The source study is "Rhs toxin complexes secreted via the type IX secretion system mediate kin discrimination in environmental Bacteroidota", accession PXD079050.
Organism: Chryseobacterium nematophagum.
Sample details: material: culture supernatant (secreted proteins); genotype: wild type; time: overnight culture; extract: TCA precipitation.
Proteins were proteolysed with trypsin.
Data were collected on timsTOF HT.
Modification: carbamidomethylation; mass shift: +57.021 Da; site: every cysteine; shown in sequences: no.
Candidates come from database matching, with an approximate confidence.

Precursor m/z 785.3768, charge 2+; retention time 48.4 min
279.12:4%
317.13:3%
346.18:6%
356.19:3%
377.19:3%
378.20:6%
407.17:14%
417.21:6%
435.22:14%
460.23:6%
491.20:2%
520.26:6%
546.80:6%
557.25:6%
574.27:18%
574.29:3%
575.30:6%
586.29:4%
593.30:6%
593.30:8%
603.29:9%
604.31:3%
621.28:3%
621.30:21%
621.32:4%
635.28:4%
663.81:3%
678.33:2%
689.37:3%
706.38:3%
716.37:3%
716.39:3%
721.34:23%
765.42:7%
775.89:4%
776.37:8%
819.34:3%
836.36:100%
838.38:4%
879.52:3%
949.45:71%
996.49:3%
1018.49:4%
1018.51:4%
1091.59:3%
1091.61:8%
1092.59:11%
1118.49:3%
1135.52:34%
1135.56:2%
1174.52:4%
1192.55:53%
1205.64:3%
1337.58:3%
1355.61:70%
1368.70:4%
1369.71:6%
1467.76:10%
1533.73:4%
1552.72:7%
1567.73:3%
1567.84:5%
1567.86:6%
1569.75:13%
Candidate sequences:
#1 TLYGWIDFNNNGR 99%
Modifications: none; Calculated monoisotopic mass: 1568.7372 Da; Mass error: +1.2 ppm; Explained intensity: 73%; Cleavages seen: 9 of 12; Precursor neutral mass: 1568.739 Da
Labelled peaks: y3 = 346.18; b3 = 378.20; int YGW = 407.17; b4-H2O = 417.21; b4 = 435.22; y4 = 460.23; int LYGW = 520.26; y5-NH3 = 557.25; y5 = 574.27; b5-H2O = 603.29; b5 = 621.30; b6-H2O = 716.37; y6 = 721.34; precursor-H2O(2+) = 776.37; y7-NH3 = 819.34; y7 = 836.36; y8 = 949.45; b8 = 996.49; y9-NH3 = 1118.49; y9 = 1135.52; y10 = 1192.55; y11 = 1355.61; precursor = 1569.75